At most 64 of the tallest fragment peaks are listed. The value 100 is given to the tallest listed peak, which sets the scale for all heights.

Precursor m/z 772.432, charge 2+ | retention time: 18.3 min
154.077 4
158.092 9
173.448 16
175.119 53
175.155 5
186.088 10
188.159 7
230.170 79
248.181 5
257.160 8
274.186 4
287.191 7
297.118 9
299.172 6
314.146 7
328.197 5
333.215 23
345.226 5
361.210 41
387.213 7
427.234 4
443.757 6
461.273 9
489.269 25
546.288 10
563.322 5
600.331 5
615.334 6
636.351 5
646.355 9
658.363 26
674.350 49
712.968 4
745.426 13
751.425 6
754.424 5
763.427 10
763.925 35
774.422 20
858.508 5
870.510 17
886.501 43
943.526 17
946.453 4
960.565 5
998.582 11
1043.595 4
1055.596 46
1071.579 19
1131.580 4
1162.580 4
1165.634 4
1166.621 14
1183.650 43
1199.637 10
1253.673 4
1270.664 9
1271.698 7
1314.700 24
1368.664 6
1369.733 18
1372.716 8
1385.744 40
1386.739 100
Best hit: [TMT6plex]-MQGQVIGQQAVR
Posterior probability: 99%
Mods: a TMT 6/10/11-plex tag on the N-terminus | Monoisotopic mass: 1542.8503 Da | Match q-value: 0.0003 | Precursor neutral mass: 1542.849 Da | Stretches of unproven order: V5-I6
Peak annotations:
154.077 4 unassigned
158.092 9 y1-NH3
173.448 16 unassigned
175.119 53 y1
175.155 5 unassigned
186.088 10 int(QG)
188.159 7 unassigned
230.170 79 cleaved tag
248.181 5 unassigned
257.160 8 y2-NH3
274.186 4 y2
287.191 7 unassigned
297.118 9 unassigned
299.172 6 int(IGQ)
314.146 7 int(QGQ)
328.197 5 y3-NH3
333.215 23 a1
345.226 5 y3
361.210 41 b1
387.213 7 unassigned
427.234 4 unassigned
443.757 6 unassigned
461.273 9 a2
489.269 25 b2
546.288 10 b3
563.322 5 unassigned
600.331 5 unassigned
615.334 6 unassigned
636.351 5 unassigned
646.355 9 a4
658.363 26 y6
674.350 49 b4
712.968 4 unassigned
745.426 13 unassigned
751.425 6 unassigned
754.424 5 y7-NH3
763.427 10 precursor-H2O++
763.925 35 precursor-NH3++
774.422 20 unassigned
858.508 5 a6
870.510 17 y8
886.501 43 b6
943.526 17 b7
946.453 4 unassigned
960.565 5 unassigned
998.582 11 y9
1043.595 4 unassigned
1055.596 46 y10
1071.579 19 b8
1131.580 4 unassigned
1162.580 4 unassigned
1165.634 4 unassigned
1166.621 14 y11-NH3
1183.650 43 y11
1199.637 10 b9
1253.673 4 unassigned
1270.664 9 b10
1271.698 7 unassigned
1314.700 24 unassigned
1368.664 6 unassigned
1369.733 18 b11
1372.716 8 unassigned
1385.744 40 unassigned
1386.739 100 unassigned

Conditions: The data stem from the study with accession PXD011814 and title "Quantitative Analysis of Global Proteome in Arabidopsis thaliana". The sample originates from Arabidopsis thaliana. Quantitative proteomics of Arabidopsis thaliana seedlings comparing the gr1 mutant with wild type. Samples were TMT 6-plex labelled, pooled and fractionated by high pH reverse-phase HPLC, so each run is one fraction of the mixed sample. The sample: material: seedling. Cleavage enzyme: trypsin. Fragmentation by HCD; spectra measured on Q Exactive.